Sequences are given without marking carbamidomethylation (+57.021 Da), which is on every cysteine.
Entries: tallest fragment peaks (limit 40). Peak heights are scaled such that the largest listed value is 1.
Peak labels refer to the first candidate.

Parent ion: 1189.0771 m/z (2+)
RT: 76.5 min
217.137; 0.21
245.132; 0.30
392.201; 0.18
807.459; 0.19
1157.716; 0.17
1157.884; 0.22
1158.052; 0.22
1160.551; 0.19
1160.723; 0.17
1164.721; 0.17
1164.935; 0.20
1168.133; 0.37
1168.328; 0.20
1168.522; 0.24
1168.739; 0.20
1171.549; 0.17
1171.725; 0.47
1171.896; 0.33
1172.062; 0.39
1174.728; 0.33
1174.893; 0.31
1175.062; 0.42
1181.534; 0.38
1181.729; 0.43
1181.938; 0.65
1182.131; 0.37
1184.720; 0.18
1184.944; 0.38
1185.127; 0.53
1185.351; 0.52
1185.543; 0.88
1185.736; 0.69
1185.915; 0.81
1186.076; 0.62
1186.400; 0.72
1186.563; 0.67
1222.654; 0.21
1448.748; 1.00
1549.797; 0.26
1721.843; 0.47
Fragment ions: {"y7": 807.459, "y11": 1222.654, "y13": 1448.748, "y14": 1549.797, "y16": 1721.843, "b2": 245.132, "b3": 392.201, "a2": 217.137}
Possible identities:
1. MLFTYGDTPEGMVQSALEFIK - probable, 90%
Mods: none; Matched intensity: 18%; From protein: 4-hydroxy-3-methylbut-2-en-1-yl diphosphate synthase (ferredoxin) (ispG, P73672); Residues: 183-203; Organism: Synechocystis sp.; Stretches of unproven order: M1-L2, T4-Y5, G6-D7, P9-E10, G11-Q14, S15-K21

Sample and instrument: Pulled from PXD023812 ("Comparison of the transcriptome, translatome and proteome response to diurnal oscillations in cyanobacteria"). Species sampled: Synechocystis sp. PCC 6803 substr. GT-I. The protein sample was treated with trypsin for digestion. Setup: Q Exactive HF, HCD.